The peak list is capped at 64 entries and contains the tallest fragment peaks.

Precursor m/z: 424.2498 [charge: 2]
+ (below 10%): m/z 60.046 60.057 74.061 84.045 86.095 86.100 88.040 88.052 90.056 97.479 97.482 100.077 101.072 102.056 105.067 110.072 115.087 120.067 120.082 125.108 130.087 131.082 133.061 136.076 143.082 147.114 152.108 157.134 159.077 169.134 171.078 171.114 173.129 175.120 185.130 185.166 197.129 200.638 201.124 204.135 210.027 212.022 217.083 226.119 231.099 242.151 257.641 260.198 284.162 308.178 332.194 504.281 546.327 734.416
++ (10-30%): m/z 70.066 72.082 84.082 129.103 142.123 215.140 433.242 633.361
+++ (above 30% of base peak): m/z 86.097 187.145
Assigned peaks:
60.046 → S immonium
74.061 → T immonium
84.045 → Q-NH3 immonium
84.082 → K-NH3 immonium
86.097 → L/I immonium
101.072 → Q immonium
129.103 → y1-H2O
130.087 → y1-NH3
147.114 → y1
173.129 → int. SI-CO
187.145 → a2
197.129 → b2-H2O
201.124 → int. SI
204.135 → y2
215.140 → b2
284.162 → b3-H2O
308.178 → y6-H2O++
332.194 → y3
433.242 → y4
546.327 → y5
633.361 → y6
Top hit: LTSITQGK (99%)
Mods: none; Precursor mass error: +4.7 ppm; Matched intensity: 64%; Bond coverage: 6 of 7

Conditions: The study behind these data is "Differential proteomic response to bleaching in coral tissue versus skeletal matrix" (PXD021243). Sample details: organism: Montipora capitata; material: skeletal matrix; treatment: non-bleached. Digested with trypsin. Note that the data were acquired on Q Exactive with HCD fragmentation.